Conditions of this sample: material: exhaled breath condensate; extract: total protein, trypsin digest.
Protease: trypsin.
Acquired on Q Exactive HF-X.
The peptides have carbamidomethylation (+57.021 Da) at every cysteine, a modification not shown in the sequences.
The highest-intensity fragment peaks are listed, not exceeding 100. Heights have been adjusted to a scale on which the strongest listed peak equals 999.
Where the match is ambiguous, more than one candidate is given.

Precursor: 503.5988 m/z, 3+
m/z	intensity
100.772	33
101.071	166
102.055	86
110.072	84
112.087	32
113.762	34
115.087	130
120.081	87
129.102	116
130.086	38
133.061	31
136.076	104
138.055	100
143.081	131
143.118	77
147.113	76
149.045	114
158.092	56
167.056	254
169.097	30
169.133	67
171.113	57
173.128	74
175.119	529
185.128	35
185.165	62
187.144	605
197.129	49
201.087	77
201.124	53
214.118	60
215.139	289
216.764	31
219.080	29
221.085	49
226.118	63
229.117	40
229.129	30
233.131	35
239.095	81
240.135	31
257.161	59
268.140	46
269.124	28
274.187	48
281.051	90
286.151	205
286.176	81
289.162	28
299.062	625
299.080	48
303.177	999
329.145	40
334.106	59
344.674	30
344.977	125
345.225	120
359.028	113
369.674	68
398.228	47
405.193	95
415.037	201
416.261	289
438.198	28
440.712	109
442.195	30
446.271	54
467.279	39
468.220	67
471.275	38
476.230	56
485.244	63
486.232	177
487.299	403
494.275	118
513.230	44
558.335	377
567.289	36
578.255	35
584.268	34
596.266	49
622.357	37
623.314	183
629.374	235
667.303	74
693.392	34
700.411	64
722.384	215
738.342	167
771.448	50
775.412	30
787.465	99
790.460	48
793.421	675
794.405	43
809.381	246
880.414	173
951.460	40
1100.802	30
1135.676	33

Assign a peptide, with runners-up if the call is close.
APQPDSAAAAAAAAAVR
Confidence in the match: firm

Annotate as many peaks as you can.
y1 = 175.12 | y2 = 274.19 | y3 = 345.23 | y4 = 416.26 | y5 = 487.30 | y6 = 558.34 | y7 = 629.37 | y8 = 700.41 | y9 = 771.45 | b2 = 169.10 | b6 = 596.27 | b7 = 667.30 | b8 = 738.34 | b9 = 809.38 | b10 = 880.41 | b11 = 951.46 | y1-NH3 = 158.09 | y2-NH3 = 257.16 | b6-H2O = 578.26 | internal-AAA = 214.12 | internal-PQPD = 438.20 | internal-PDSAA = 442.20 | internal-PDSAAA = 513.23 | imm(Q) = 101.07 | imm(R-NH3) = 112.09
Likely co-fragmented peptide: TLAVETFAR (2+, m/z 504.28): b2 = 215.14 | b3 = 286.18 | y4 = 494.28 | y5 = 623.31 | y6 = 722.38 | y7 = 793.42